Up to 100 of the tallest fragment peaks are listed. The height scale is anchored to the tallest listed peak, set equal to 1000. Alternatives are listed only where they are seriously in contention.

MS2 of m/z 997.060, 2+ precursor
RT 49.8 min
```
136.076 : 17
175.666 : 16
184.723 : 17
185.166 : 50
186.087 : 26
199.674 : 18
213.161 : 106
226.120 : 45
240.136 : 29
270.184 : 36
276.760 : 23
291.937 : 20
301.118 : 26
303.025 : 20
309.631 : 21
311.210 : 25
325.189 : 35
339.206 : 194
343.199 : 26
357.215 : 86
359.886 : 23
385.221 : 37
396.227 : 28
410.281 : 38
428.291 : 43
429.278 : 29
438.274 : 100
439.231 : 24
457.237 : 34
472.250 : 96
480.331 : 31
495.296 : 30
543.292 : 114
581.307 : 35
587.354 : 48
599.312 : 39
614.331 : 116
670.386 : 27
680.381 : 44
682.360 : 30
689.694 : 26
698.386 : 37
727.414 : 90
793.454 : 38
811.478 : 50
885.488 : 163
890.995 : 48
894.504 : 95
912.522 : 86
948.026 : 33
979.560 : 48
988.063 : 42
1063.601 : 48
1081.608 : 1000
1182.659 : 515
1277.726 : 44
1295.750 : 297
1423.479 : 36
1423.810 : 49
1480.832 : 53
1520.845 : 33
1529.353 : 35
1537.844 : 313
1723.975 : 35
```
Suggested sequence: VLGSVGGQLTPVSALAASTHK
Assignment confidence: 0.90
Other contenders: none in contention
Mods: none | Elemental formula: C87H149N25O28 | Monoisotopic mass: 1992.1004 Da | Intensity explained: 81% | Bonds covered: 15 of 20 | Species: Homo sapiens | Residues whose order the peaks leave open: V1-L2, P11-V12, S13-A14, T19-K21
Labelled peaks: y11 = 1081.61, y12 = 1182.66, y16 = 1537.84, y13 = 1295.75, b4-H2O = 339.21, y9 = 885.49, y6 = 614.33, y5 = 543.29, b2 = 213.16, b5-H2O = 438.27, y4 = 472.25, b10-H2O = 894.50, y7 = 727.41, b4 = 357.22, b10 = 912.52, y15 = 1480.83, b9 = 811.48, a2 = 185.17, y14 = 1423.81, y11-H2O = 1063.60, y19++ = 891.00, y13-H2O = 1277.73, b8-H2O = 680.38, parent-H2O++ = 988.06, b9-H2O = 793.45, y3 = 385.22, b8 = 698.39, b3 = 270.18, int QLT-H2O = 325.19, b6-H2O = 495.30, int QLT = 343.20, int GQ = 186.09

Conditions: The sample originates from Homo sapiens. The sample was digested using trypsin. Fragmentation = HCD.